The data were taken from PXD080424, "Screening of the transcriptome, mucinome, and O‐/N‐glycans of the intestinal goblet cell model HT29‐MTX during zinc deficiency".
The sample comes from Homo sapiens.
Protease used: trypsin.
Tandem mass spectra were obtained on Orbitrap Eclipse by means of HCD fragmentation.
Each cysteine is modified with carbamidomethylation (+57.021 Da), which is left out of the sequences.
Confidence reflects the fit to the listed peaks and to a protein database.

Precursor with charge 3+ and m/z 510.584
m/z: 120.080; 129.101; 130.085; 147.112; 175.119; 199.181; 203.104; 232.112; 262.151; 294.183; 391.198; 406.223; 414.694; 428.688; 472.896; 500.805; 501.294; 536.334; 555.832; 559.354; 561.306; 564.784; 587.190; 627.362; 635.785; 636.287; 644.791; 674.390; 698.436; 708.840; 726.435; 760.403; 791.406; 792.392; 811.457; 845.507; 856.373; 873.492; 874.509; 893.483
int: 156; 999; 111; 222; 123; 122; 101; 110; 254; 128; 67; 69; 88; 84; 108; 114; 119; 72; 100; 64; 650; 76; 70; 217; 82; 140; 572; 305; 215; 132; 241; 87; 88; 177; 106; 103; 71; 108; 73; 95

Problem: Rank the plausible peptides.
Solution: LKCDSDHLGLESR
Match probability: 99%
Lower-ranked matches: none

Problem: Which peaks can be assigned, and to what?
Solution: y5+ 561.31, y11++ 644.79, y6+ 674.39, y2+ 262.15, y12++ 708.84, y1+ 175.12, y12+++ 472.90, y7+ 811.46, b7++ 428.69, y11-H2O++ 635.79, b7+ 856.37, y7++ 406.22, y3+ 391.20